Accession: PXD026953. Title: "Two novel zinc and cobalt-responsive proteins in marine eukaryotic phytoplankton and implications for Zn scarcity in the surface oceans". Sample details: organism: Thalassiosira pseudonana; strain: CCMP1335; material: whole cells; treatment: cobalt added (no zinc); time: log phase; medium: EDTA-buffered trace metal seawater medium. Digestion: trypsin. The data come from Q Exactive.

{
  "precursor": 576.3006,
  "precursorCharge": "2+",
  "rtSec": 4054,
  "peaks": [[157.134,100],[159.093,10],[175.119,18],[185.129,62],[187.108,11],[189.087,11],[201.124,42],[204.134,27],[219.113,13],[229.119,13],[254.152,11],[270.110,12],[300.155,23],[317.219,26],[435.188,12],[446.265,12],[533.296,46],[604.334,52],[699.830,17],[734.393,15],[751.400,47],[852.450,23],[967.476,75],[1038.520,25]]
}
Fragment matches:
a2	157.134
b2	185.129
y2-NH3	187.108
y2	204.134
int FA	219.113
b3	300.155
y3	317.219
int ADTF	435.188
y4	446.265
y5	533.296
y6	604.334
y7	751.400
y8	852.450
y9	967.476
y10	1038.520
Sequences that fit:
  LADTFASEIGK (99%)
PTMs: none; Formula: C51H82N12O18; Error: -0.3 ppm; Explained intensity: 79%; Neutral mass: 1150.587 Da; Residues the ladder does not order: G10-K11